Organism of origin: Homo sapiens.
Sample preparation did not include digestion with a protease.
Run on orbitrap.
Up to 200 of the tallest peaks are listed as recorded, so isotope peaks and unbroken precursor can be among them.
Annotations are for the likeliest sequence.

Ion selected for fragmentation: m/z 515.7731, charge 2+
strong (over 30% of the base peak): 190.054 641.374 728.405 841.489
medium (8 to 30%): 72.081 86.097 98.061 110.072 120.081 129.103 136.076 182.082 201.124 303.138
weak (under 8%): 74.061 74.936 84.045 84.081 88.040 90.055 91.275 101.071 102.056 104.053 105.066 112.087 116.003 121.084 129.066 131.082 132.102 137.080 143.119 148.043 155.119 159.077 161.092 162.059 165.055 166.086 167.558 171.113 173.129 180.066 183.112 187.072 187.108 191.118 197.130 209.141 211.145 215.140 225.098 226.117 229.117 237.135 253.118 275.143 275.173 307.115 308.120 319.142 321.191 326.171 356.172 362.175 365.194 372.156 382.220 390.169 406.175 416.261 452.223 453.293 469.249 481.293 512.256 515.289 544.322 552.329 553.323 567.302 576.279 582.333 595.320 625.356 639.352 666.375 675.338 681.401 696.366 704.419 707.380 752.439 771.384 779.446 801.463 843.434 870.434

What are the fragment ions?
90.055 [y1 +A]; 161.092 [y2 +A]; 416.261 [y4 +RV]; 544.322 [y5 +Q]; 641.374 [y6 +P]; 321.191 [y6^2]; 728.405 [y7 +S]; 841.489 [y8 +L]; 190.054 [b1 +(+42.01)-M(+15.99)]; 303.138 [b2 +L]; 390.169 [b3 +S]; 771.384 [b6 +PQR]; 326.171 [b3-CH4SO]; 372.156 [b3-H2O]; 707.380 [b6-CH4SO]; 162.059 [a1]; 275.143 [a2]; 362.175 [a3]; 143.119 [VA-CO internal]; 171.113 [VA internal]; 173.129 [LS-CO internal]; 183.112 [LS-H2O internal]; 201.124 [LS internal]; 226.117 [PQ internal]; 382.220 [PQR internal]; 469.249 [SPQR internal]; 481.293 [PQRV internal]; 552.329 [PQRVA internal]; 72.081 [V immonium]; 84.045 [Q-NH3 immonium]; 86.097 [L/I immonium]; 101.071 [Q immonium]; 104.053 [M immonium]; 112.087 [R-NH3 immonium]

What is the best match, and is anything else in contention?
#1 (+42.01)-M(+15.99)LSPQRVAA	0.99